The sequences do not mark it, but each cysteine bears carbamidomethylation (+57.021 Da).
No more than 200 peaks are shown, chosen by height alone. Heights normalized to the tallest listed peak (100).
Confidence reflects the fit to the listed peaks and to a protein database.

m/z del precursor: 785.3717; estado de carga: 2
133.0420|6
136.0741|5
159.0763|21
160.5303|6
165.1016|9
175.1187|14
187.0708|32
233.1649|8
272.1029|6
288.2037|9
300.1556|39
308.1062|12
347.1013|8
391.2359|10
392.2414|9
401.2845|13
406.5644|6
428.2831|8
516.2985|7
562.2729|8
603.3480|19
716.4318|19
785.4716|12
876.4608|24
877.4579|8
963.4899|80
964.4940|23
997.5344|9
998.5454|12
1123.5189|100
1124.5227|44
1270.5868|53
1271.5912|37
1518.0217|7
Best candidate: DALFCSCLSDILR
How sure: near certain, 99%
PTMs: only the fixed ones
Elemental formula: C66H108N18O22S2
Theoretical neutral mass: 1568.7327 Da
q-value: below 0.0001
Species: Homo sapiens
Order not fixed by the main ion series: D1-A2, S9-D10
Ion assignments: 1123.5189 y9, 963.4899 y8, 1270.5868 y10, 1124.5227 y9 M+1, 300.1556 b3, 1271.5912 y10 M+1, 187.0708 b2, 876.4608 y7, 964.4940 y8 M+1, 159.0763 a2, 603.3480 y5, 716.4318 y6, 175.1187 y1, 401.2845 y3, 308.1062 internal FC, 288.2037 y2, 562.2729 y9 2+, 877.4579 y7 M+1, 133.0420 Imm-C(cam)

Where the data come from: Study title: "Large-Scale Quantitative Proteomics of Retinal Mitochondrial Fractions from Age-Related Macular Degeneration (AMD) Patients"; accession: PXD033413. Biological source: Homo sapiens. Conditions of this sample: material: retinal pigment epithelium, organelle-enriched fraction; clinical group: early AMD (Minnesota Grading System stage 2). Cleavage enzyme: trypsin. Source instrument: Orbitrap Fusion Lumos.